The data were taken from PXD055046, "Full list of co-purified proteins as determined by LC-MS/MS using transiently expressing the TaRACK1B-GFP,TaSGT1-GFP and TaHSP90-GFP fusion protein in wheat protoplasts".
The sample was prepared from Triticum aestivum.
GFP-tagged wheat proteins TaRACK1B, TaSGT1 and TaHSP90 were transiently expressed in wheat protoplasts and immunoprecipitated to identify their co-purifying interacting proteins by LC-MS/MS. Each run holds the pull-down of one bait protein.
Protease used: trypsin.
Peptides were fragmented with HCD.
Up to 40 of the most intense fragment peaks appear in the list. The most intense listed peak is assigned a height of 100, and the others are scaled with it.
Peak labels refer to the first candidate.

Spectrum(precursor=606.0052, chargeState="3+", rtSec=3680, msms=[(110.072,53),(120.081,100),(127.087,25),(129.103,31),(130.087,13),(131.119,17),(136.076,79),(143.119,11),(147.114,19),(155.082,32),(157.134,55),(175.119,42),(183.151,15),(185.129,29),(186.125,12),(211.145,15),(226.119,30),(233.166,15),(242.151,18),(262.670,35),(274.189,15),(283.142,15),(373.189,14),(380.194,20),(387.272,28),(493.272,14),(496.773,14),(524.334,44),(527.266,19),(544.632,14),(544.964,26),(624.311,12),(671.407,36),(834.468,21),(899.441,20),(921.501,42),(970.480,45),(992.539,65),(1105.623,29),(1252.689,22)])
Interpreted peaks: 175.119 -> y1 +R; 274.189 -> y2 +V; 387.272 -> y3 +L; 524.334 -> y4 +H; 262.670 -> y4^2; 671.407 -> y5 +F; 834.468 -> y6 +Y; 921.501 -> y7 +S; 992.539 -> y8 +A; 496.773 -> y8^2; 1105.623 -> y9 +L; 1252.689 -> y10 +F; 544.632 -> y14^3; 185.129 -> b2 +LA; 157.134 -> a2; 127.087 -> int. PG-CO; 155.082 -> int. PG; 226.119 -> int. PQ; 283.142 -> int. GPQ; 373.189 -> int. PQF; 380.194 -> int. PGPQ; 527.266 -> int. PGPQF; 110.072 -> Imm-H; 120.081 -> Imm-F; 136.076 -> Imm-Y; 544.964 -> y14^3 isotope
Best hit: LAPGPQFLASYFHLVR - high, 90%
Chemical formula: C88H130N22O20; Monoisotopic mass: 1814.9832 Da; Bonds covered: 11 of 15; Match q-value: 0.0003; Source protein: Glycosyltransferase (LOC123141230, A0A3B5Z2G4); Stretches of unproven order: L1-A2, P3-Q6